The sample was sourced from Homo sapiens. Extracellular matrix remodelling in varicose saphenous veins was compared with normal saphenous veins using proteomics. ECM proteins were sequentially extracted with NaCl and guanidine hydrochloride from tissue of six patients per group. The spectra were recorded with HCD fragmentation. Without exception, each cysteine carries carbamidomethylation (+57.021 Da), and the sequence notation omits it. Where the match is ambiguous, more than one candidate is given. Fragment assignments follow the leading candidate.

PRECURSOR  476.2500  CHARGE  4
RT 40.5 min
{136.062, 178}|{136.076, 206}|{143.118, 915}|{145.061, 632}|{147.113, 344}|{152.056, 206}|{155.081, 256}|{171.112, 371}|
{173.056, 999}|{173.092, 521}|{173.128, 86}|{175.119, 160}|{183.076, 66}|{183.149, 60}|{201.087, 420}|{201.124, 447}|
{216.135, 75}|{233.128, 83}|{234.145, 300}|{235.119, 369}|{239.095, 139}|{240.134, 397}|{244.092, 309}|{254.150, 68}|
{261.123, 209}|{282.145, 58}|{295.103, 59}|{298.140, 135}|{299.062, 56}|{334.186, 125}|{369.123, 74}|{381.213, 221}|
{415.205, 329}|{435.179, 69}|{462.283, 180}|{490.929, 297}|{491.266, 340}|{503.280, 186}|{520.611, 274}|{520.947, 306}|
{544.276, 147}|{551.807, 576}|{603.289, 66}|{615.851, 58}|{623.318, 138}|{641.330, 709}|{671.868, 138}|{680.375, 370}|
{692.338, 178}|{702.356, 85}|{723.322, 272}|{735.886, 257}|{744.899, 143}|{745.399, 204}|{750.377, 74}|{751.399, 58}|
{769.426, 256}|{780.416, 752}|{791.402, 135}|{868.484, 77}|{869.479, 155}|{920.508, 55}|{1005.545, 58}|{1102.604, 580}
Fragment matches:
m/z 136.076: imm Y
m/z 143.118: internal AV-CO
m/z 145.061: a1
m/z 147.113: y1
m/z 171.112: internal AV
m/z 173.056: b1
m/z 173.092: internal AE-CO
m/z 183.076: internal AE-H2O
m/z 201.087: internal AE
m/z 216.135: y2-H2O
m/z 233.128: internal PY-CO
m/z 234.145: y2
m/z 235.119: internal PH
m/z 244.092: b2
m/z 261.123: internal PY
m/z 334.186: internal PHV
m/z 381.213: y3
m/z 462.283: internal KPHV
m/z 503.280: y8 2+
m/z 520.611: y13 3+
m/z 520.947: y13 3+ iso1
m/z 544.276: y4
m/z 551.807: y9 2+
m/z 615.851: y10 2+
m/z 623.318: y5-H2O
m/z 641.330: y5
m/z 671.868: y11-NH3 2+
m/z 680.375: y11 2+
m/z 735.886: y12-H2O 2+
m/z 744.899: y12 2+
m/z 745.399: y12 2+ iso1
m/z 769.426: y6
m/z 780.416: y13 2+
m/z 868.484: y7
m/z 1005.545: y8
m/z 1102.604: y9
Call: [Carbamyl]-EAVAEEKPHVKPYFSK (prob. 99%)
Mods: carbamylation on the N-terminus; Formula: C87H132N22O26; Explained intensity: 72%; Taxon: Homo sapiens; Order taken from the database: none